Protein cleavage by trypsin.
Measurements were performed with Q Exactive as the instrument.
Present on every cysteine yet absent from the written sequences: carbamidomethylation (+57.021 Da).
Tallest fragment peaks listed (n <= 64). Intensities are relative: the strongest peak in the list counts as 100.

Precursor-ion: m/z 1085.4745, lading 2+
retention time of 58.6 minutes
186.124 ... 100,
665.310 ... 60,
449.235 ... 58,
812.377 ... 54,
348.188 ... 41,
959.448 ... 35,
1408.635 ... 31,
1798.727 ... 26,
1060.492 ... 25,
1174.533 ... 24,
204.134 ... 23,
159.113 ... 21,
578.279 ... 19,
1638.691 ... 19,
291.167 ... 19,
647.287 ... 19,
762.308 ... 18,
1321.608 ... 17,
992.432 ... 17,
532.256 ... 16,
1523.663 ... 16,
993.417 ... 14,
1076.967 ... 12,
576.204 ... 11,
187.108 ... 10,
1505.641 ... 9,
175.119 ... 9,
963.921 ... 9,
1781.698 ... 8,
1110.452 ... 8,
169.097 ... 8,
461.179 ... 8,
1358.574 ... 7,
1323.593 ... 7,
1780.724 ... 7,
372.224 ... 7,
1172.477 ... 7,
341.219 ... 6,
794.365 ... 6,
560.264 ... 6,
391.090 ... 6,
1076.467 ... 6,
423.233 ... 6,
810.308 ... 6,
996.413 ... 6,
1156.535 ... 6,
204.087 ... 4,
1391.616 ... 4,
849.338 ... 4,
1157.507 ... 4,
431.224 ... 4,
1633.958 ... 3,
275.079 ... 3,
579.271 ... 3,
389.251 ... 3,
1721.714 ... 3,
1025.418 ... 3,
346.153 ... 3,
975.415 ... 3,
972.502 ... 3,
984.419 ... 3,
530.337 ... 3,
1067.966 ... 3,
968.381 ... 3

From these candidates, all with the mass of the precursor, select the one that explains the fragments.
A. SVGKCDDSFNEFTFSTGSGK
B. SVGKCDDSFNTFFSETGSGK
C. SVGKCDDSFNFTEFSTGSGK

Choose B, SVGKCDDSFNTFFSETGSGK. b and y ion matches: 22 for A, 28 for B and 24 for C.

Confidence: high
Fragment assignments: 186.124 (y2-18), 665.310 (y7), 449.235 (y5), 812.377 (y8), 348.188 (y4), 959.448 (y9), 1408.635 (y13), 1798.727 (y16), 1060.492 (y10), 1174.533 (y11), 204.134 (y2), 159.113 (a2), 578.279 (y6), 1638.691 (y15), 291.167 (y3), 647.287 (b6), 762.308 (b7), 1321.608 (y12), 992.432 (y18(2+)), 532.256 (b5), 1523.663 (y14), 1076.967 (precursor-17(2+)), 187.108 (b2), 1505.641 (b13), 963.921 (y17(2+)), 1781.698 (y16-17), 1110.452 (b10), 169.097 (b2-18), 461.179 (int(GKCD)), 1358.574 (b12), 1780.724 (y16-18), 372.224 (b4), 794.365 (y8-18), 560.264 (y6-18), 391.090 (int(CDD)), 1076.467 (precursor-18(2+)), 996.413 (b9), 1156.535 (y11-18), 1391.616 (y13-17), 849.338 (b8), 1157.507 (y11-17), 431.224 (y5-18), 1721.714 (b15), 346.153 (int(GKC))